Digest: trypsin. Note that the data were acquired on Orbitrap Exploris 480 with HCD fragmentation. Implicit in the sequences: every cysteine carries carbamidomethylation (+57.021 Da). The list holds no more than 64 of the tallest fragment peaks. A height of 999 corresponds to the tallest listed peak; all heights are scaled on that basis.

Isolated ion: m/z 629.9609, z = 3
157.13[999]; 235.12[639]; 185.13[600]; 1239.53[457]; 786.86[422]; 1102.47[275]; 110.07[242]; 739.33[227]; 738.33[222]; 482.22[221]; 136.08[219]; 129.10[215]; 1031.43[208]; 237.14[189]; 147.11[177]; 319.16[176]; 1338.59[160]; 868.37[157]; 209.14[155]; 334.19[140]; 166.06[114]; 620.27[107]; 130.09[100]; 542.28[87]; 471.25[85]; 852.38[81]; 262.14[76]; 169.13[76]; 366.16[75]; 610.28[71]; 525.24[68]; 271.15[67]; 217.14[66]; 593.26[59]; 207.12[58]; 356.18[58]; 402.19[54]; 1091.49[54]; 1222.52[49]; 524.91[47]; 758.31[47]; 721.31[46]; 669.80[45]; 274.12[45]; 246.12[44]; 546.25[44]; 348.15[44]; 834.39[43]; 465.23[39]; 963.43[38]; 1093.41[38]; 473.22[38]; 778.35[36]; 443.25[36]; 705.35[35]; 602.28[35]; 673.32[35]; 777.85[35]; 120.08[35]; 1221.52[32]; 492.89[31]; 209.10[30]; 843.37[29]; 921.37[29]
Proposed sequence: ALMPHVHAYEEQYGDK
Probability: 99%
Competing matches: none
Mods: none
Formula: C84H122N22O26S
Matched intensity: 86%
Cleavages seen: 14 of 15
Neutral mass: 1886.861 Da
Order taken from the database: A1-L2
Ions assigned:
- 110.07: Imm-H
- 129.10: y1-H2O
- 130.09: y1-NH3
- 136.08: Imm-Y
- 147.11: y1
- 157.13: a2
- 185.13: b2
- 207.12: PH-CO internal
- 209.10: HA internal
- 209.14: HV-CO internal
- 235.12: PH internal
- 237.14: HV internal
- 262.14: y2
- 319.16: y3
- 334.19: PHV internal
- 366.16: MPH internal
- 465.23: MPHV internal
- 471.25: PHVH internal
- 482.22: y4
- 524.91: y13^3
- 525.24: y13^3 13C
- 542.28: PHVHA internal
- 593.26: y5-NH3
- 610.28: y5
- 620.27: y10^2
- 669.80: y11^2
- 721.31: y6-H2O
- 738.33: y12^2
- 739.33: y6
- 777.85: y13-H2O^2
- 778.35: y13-NH3^2
- 786.86: y13^2
- 843.37: y14-H2O^2
- 852.38: y14^2
- 868.37: y7
- 1031.43: y8
- 1102.47: y9
- 1221.52: y10-H2O
- 1239.53: y10
- 1338.59: y11